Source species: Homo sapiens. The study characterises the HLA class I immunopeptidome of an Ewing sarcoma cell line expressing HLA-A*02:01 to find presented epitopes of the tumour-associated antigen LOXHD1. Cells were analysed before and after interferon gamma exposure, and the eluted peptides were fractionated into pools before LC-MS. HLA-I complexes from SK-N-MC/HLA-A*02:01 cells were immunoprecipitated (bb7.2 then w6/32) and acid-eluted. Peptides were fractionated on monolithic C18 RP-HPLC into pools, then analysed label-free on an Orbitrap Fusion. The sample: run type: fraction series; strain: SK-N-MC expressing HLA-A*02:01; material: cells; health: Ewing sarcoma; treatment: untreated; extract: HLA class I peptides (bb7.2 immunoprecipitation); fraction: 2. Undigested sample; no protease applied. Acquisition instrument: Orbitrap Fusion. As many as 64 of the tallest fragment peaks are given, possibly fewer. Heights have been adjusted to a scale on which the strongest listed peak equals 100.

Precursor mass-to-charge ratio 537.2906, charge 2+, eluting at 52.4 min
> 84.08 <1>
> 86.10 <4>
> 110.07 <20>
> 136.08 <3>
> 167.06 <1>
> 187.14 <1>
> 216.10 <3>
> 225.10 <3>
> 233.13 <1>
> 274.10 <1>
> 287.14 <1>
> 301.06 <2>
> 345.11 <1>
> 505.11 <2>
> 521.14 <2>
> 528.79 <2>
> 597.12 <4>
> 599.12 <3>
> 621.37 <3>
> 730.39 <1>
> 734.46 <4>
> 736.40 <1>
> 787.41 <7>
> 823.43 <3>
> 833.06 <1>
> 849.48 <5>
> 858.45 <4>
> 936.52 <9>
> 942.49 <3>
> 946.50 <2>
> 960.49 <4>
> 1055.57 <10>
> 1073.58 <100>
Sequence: HSDAYVIRI
Certainty: fairly confident
Also possible: HSLGIIYRD - doubtful
Bonds covered: 4 of 8
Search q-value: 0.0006
Protein: AP-4 complex subunit mu-1 (AP4M1, O00189)
Location: 445-453
Taxon: Homo sapiens
Observed mass: 1072.567 Da
Residues the ladder does not order: A4-R8
Fragment assignments (top candidate):
y6	734.46
y7	849.48
y8	936.52
b2	225.10
b8	942.49
precursor	1073.58
internal SDA	274.10
Imm-L/I	86.10
Imm-H	110.07
Imm-Y	136.08